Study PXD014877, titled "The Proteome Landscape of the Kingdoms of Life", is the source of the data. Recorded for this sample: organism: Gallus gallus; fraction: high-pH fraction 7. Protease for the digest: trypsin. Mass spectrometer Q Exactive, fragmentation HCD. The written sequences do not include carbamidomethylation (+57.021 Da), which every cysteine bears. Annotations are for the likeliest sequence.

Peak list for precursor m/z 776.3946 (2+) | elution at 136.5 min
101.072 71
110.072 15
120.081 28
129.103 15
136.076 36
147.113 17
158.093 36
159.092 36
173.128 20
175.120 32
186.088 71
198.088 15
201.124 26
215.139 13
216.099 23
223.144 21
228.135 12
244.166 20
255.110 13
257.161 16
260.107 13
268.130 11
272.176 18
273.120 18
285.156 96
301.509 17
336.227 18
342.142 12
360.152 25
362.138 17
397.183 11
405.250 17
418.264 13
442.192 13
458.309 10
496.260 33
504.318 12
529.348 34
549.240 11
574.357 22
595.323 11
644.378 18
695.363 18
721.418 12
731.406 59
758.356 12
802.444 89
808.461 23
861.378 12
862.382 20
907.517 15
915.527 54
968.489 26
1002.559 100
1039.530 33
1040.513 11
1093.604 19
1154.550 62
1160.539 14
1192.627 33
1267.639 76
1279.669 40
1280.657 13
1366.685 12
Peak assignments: b3 = 285.156, y12 = 1267.639, b2 = 186.088, y11 = 1154.550, a2 = 158.093, y10 = 1039.530, imm F = 120.081, y9 = 968.489, y8 = 808.461, y6 = 574.357, y1 = 147.113, a3 = 257.161, y1-H2O = 129.103, y4 = 418.264, y7 = 721.418, b3-NH3 = 268.130
Peptide call: NAVLDACSFGVTGLK (almost certain)
Precursor error: -1.1 ppm | Explained intensity: 32% | Taxon: Gallus gallus | Precursor neutral mass: 1550.775 Da | Peptide ends: one end was not made by the enzyme | Residues whose order the peaks leave open: N1-A2, G10-V11, T12-L14